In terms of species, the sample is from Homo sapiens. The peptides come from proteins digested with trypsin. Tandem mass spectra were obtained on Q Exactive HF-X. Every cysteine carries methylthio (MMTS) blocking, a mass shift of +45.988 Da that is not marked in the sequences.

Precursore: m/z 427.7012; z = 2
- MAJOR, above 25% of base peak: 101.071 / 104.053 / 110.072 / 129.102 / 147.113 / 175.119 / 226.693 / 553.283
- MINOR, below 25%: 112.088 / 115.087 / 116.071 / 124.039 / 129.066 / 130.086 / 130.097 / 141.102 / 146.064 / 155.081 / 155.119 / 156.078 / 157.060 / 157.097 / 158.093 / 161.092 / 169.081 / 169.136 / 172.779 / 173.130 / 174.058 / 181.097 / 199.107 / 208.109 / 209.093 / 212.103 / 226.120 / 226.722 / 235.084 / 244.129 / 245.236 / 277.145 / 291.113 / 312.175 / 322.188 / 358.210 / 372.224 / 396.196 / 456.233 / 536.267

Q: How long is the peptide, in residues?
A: It contains 7 residues.

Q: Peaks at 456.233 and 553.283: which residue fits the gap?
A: The match is proline (P): gap 97.050, residue mass 97.053.

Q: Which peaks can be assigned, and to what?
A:
175.119 y1
312.175 y2
456.233 y4
553.283 y5
277.145 y5++
174.058 b1
158.093 y1-NH3
146.064 a1
101.071 Q immonium
104.053 M immonium
110.072 H immonium
112.088 R-NH3 immonium

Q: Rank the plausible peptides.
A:
1. (ac)-MQPSGHR [confident]

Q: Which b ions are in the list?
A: b1.

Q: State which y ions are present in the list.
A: y1, y2, y4 and y5.

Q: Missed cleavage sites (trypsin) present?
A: Missed cleavages: none.